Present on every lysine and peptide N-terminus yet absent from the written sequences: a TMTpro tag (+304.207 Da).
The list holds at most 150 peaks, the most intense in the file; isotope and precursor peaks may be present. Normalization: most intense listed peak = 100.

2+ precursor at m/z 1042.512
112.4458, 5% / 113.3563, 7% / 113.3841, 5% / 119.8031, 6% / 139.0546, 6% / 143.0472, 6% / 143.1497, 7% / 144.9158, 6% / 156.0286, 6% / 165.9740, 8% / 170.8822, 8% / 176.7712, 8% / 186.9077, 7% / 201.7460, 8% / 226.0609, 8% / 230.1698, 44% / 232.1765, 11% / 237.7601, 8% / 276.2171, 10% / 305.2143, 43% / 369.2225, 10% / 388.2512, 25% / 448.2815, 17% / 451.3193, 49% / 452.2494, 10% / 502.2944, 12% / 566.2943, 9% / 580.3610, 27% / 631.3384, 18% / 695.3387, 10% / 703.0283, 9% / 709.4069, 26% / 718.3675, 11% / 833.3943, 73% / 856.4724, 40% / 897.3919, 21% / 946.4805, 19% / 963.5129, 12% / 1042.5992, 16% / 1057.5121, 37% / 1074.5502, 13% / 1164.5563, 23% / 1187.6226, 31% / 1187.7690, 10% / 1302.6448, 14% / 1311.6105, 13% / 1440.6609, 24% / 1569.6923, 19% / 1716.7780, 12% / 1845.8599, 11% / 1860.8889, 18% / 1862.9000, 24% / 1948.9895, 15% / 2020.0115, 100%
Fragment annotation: 451.3193 = y1 | 580.3610 = y2 | 709.4069 = y3 | 856.4724 = y4 | 1074.5502 = y5 | 1187.6226 = y6 | 1302.6448 = y7 | 452.2494 = b1 | 566.2943 = b2 | 695.3387 = b3 | 897.3919 = b5 | 1057.5121 = y5-NH3 | 502.2944 = b2-CH4SO | 631.3384 = b3-CH4SO | 718.3675 = b4-CH4SO | 833.3943 = b5-CH4SO | 946.4805 = b6-CH4SO | 1311.6105 = b8-CH4SO | 1440.6609 = b9-CH4SO | 1569.6923 = b10-CH4SO | 305.2143 = cleaved tag
Sequences that fit:
1) M(ox)NESDIW(diox)FEEK (probable, 90%)
Calculated monoisotopic mass: 2083.0065 Da | Explained intensity: 52% | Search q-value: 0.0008 | Protein match: Sorting nexin-1 (Snx1, Q9WV80) | Species: Mus musculus | Order not fixed by the main ion series: none

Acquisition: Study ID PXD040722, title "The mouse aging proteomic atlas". Organism: Mus musculus. Experimental condition: strain: C57BL/6J; genotype: wild type; mixed in run: ages 6, 15, 24 and 30 months. Digest: trypsin. Spectrometer: Orbitrap Fusion Lumos.